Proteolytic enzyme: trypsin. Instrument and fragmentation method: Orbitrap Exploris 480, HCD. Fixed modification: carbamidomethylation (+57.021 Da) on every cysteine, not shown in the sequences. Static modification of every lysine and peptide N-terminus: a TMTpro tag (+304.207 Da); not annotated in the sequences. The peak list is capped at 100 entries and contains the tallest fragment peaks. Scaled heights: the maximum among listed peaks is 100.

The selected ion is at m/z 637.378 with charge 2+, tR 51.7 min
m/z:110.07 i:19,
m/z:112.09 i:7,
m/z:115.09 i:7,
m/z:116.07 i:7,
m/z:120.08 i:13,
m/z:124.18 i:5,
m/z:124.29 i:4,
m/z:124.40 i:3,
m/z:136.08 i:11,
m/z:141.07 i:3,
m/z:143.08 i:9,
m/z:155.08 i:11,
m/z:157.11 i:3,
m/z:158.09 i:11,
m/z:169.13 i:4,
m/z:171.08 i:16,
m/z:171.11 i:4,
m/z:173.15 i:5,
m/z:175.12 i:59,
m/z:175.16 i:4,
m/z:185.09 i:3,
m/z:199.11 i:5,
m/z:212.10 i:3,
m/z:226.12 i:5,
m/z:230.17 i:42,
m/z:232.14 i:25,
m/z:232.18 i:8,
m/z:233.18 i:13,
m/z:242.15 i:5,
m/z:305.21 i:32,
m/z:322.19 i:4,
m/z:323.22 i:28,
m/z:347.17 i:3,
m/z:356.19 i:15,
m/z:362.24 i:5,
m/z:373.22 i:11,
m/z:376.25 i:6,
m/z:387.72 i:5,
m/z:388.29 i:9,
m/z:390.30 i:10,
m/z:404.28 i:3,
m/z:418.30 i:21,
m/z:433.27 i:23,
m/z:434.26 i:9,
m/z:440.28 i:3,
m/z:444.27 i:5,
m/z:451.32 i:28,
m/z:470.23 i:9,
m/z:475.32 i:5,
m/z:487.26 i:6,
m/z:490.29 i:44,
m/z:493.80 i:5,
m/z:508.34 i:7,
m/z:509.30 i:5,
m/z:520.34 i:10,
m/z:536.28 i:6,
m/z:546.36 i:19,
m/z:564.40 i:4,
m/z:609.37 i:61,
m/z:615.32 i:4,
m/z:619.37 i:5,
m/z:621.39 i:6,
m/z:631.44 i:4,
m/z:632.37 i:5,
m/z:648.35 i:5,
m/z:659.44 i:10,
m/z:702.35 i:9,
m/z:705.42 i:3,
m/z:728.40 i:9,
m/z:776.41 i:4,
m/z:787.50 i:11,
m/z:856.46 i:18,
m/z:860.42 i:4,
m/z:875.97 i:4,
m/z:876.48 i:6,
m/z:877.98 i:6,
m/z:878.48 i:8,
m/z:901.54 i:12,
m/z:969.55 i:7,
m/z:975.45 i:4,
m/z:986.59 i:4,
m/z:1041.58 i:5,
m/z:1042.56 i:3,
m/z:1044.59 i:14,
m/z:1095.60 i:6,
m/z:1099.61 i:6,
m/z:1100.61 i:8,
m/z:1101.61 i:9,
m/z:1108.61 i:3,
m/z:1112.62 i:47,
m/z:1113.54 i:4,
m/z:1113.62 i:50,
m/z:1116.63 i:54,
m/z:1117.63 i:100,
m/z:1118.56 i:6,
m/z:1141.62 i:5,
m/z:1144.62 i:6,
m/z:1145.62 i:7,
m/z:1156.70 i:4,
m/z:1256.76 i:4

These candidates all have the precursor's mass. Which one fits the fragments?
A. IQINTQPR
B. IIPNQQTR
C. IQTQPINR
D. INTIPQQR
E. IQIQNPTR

Selected: E, IQIQNPTR. b and y ions matched to peaks: 7 for A, 3 for B, 5 for C, 3 for D and 11 for E.

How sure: firm, 99%
Peaks accounted for: y1 = 175.12, intact tag = 305.21, b1 = 418.30, b2 = 546.36, y7 = 856.46, y3-NH3 = 356.19, b5 = 901.54, b4 = 787.50, y3 = 373.22, y1-NH3 = 158.09, a1 = 390.30, b3 = 659.44, y4-NH3 = 470.23, y6 = 728.40, Imm-R-NH3 = 112.09, y4 = 487.26, y5 = 615.32, a3 = 631.44, y1-H2O = 157.11